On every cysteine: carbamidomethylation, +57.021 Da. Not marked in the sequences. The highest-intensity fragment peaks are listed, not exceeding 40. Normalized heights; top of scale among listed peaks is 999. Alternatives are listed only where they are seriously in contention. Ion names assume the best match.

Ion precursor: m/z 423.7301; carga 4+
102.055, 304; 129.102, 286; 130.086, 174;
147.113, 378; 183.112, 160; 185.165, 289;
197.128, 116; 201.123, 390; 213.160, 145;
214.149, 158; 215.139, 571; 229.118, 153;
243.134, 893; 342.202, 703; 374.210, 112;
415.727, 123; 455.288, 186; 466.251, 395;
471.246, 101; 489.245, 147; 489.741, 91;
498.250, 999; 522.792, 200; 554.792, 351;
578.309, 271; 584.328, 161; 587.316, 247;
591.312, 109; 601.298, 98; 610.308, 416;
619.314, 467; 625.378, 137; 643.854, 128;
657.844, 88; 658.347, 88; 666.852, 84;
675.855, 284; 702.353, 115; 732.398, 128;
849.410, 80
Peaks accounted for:
* 147.11 = y1
* 374.21 = y7^2
* 498.25 = y9^2
* 554.79 = y10^2
* 619.31 = y11^2
* 675.86 = y12^2
* 243.13 = b2
* 342.20 = b3
* 455.29 = b4
* 584.33 = b5
* 129.10 = y1-H2O
* 130.09 = y1-NH3
* 415.73 = y8-H2O^2
* 466.25 = y9-CH4SO^2
* 489.25 = y9-H2O^2
* 489.74 = y9-NH3^2
* 522.79 = y10-CH4SO^2
* 587.32 = y11-CH4SO^2
* 610.31 = y11-H2O^2
* 643.85 = y12-CH4SO^2
* 666.85 = y12-H2O^2
* 215.14 = a2
* 185.17 = int. VI-CO
* 201.12 = int. EV-CO
* 213.16 = int. VI
* 229.12 = int. EV
* 471.25 = int. EVIE
* 102.06 = immonium E
Assignment: IEVIEIM[+15.9949]TDRGSGKK
Est. probability: 99%
Chemical formula: C71H126N20O25S | Precursor mass error: -0.6 ppm | Explained intensity: 85% | Backbone bonds with an ion: 7 of 14 | Neutral mass: 1690.891 Da

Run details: The sample comes from Homo sapiens. Cleaved with trypsin. Peptides were fragmented with HCD.